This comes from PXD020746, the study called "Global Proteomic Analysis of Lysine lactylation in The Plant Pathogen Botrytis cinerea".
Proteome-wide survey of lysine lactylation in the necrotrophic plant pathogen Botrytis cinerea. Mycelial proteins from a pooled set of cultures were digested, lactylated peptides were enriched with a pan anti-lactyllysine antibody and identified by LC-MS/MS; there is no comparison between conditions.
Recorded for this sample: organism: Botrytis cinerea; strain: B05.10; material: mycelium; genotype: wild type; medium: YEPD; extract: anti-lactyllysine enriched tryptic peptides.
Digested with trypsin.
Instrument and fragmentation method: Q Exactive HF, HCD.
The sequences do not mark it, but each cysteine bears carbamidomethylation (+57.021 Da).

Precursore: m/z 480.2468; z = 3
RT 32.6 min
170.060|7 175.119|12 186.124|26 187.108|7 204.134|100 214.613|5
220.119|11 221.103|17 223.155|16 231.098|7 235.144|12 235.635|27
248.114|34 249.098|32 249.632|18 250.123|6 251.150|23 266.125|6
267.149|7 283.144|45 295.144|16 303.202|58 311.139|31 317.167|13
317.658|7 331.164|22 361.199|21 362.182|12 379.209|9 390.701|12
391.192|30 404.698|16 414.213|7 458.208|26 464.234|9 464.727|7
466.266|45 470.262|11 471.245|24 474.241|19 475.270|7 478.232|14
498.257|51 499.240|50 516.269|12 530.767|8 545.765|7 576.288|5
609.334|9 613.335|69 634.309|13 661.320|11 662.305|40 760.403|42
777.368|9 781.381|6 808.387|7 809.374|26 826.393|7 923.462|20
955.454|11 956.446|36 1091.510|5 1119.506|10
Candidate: QHLHYFFYVGK
Assignment confidence: 0.99
Modifications: none | Chemical formula: C72H95N17O15 | Explained intensity: 79% | Cleavages seen: 8 of 10 | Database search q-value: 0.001 | Neutral mass: 1437.719 Da | Stretches of unproven order: Q1-H2, G10-K11
Explained peaks:
186.12	y(2)-H2O+
187.11	y(2)-NH3+
204.13	y(2)+
223.16	HL-CO internal
248.11	b(2)-H2O+
249.10	b(2)-NH3+
249.63	b(4)-H2O++
250.12	b(4)-NH3++
251.15	HL internal
266.13	b(2)+
267.15	FF-CO internal
283.14	YF-CO internal
295.14	FF internal
303.20	y(3)+
311.14	YF internal
331.16	b(5)-H2O++
361.20	b(3)-H2O+
362.18	b(3)-NH3+
379.21	b(3)+
404.70	b(6)-H2O++
414.21	LHY internal
458.21	YFF internal
466.27	y(4)+
474.24	parent-H2O+++
478.23	b(7)-H2O++
498.26	b(4)-H2O+
499.24	b(4)-NH3+
516.27	b(4)+
530.77	y(8)++
613.34	y(5)+
661.32	b(5)-H2O+
662.31	b(5)-NH3+
760.40	y(6)+
808.39	b(6)-H2O+
809.37	b(6)-NH3+
826.39	b(6)+
923.46	y(7)+
955.45	b(7)-H2O+
956.45	b(7)-NH3+
1119.51	b(8)-NH3+